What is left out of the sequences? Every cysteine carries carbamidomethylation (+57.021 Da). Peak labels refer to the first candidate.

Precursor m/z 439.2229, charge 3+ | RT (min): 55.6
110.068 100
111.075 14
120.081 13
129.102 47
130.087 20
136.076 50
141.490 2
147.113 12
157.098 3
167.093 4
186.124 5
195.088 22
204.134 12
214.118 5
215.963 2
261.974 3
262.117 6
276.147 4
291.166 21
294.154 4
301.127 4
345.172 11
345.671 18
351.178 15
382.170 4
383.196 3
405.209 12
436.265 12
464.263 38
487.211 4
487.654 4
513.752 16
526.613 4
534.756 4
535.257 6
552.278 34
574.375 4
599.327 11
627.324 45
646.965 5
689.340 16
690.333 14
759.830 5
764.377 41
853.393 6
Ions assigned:
| m/z | ion |
|---|---|
| 147.11 | y1 +K |
| 204.13 | y2 +G |
| 291.17 | y3 +S |
| 405.21 | y4 +N |
| 552.28 | y5 +F |
| 689.34 | y6 +H |
| 345.17 | y6²⁺ |
| 195.09 | b2 +HG |
| 294.15 | b3 +V |
| 351.18 | b4 +G |
| 464.26 | b5 +I |
| 627.32 | b6 +Y |
| 764.38 | b7 +H |
| 129.10 | y1-H2O |
| 130.09 | y1-NH3 |
| 186.12 | y2-H2O |
| 276.15 | b3-H2O |
| 167.09 | a2 |
| 436.27 | a5 |
| 599.33 | a6 |
| 157.10 | int GV |
| 214.12 | int GVG |
| 262.12 | int FN |
| 301.13 | int YH |
| 120.08 | immonium F |
| 136.08 | immonium Y |
Suggested sequence: HGVGIYHFNSGK (confidence 99%)
Modifications: none; Precursor error: -0.0 ppm; Matched intensity: 68%; Cleavages seen: 10 of 11; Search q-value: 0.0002; From protein: AT19426p (Rsph1, Q9VK29); Location: 130-141; Species: Drosophila melanogaster

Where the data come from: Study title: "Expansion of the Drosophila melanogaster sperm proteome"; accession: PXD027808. Sample species: Drosophila melanogaster. Proteomic analysis of sperm isolated from seminal vesicles of Drosophila melanogaster males to expand the sperm proteome. Sperm came from 7-day-old virgin and mated males, about 300 males pooled per replicate, with two biological replicates per condition planned. The sample: strain: w1118; material: sperm from seminal vesicles; time: 7 days old; medium: cornmeal medium. Peptides were produced with trypsin as the protease. Instrument = Q Exactive.